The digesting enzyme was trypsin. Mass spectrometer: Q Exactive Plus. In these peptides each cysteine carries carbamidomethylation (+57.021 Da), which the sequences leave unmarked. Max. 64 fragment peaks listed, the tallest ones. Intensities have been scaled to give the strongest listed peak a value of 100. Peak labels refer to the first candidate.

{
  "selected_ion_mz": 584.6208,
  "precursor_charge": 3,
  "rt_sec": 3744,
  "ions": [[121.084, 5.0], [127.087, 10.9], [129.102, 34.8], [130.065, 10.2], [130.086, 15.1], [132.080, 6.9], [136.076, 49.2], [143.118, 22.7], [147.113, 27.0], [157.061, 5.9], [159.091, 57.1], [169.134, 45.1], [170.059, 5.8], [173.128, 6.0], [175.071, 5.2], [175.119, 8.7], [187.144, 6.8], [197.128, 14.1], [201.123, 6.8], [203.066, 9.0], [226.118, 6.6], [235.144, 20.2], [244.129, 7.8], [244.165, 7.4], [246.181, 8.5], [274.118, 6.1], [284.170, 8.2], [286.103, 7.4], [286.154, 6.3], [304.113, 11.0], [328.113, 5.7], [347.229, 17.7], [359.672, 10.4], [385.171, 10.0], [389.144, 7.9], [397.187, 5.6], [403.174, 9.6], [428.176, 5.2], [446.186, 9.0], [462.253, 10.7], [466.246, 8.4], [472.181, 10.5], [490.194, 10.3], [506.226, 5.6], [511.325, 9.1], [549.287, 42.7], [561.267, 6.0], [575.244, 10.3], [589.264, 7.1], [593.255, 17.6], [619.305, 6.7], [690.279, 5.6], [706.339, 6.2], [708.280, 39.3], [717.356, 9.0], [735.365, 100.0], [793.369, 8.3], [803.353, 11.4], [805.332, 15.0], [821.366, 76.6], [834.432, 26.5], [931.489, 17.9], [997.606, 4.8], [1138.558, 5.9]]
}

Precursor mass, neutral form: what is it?
Taking the proton mass 1.00728 off the m/z and then multiplying by 3 gives 1750.841 Da.

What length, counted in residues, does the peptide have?
The peptide is 15 residues long.

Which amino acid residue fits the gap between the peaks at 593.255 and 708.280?
Gap of 115.025 observed, consistent with residue mass 115.027 for aspartate (D).

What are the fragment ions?
* 147.11 = y(1)+ +K
* 246.18 = y(2)+ +V
* 347.23 = y(3)+ +T
* 462.25 = y(4)+ +D
* 549.29 = y(5)+ +S
* 735.37 = y(6)+ +W
* 834.43 = y(7)+ +V
* 931.49 = y(8)+ +P
* 466.25 = y(8)++
* 203.07 = b(2)+ +N(deam)S
* 446.19 = b(4)+ +DK
* 593.26 = b(5)+ +F
* 708.28 = b(6)+ +D
* 821.37 = b(7)+ +L
* 129.10 = y(1)-H2O+
* 130.09 = y(1)-NH3+
* 717.36 = y(6)-H2O+
* 359.67 = y(6)-NH3++
* 428.18 = b(4)-H2O+
* 575.24 = b(5)-H2O+
* 690.28 = b(6)-H2O+
* 803.35 = b(7)-H2O+
* 175.07 = a(2)+
* 793.37 = a(7)+
* 169.13 = int. PV-CO
* 173.13 = int. TV-CO
* 197.13 = int. PV
* 201.12 = int. TV
* 244.13 = int. DK
* 274.12 = int. WS
* 286.10 = int. SDT-H2O
* 286.15 = int. VW
* 304.11 = int. SDT
* 389.14 = int. WSD
* 490.19 = int. WSDT
* 506.23 = int. DKFD
* 159.09 = Imm-W

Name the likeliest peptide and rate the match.
N(deam)SDKFDLPVWSDTVK
Reliability: secure
Alternatives: n/a

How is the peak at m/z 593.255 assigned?
m/z: 593.255 | Ion: b(5)+ | Description: the first 5 residues (NSDKF), charge 1+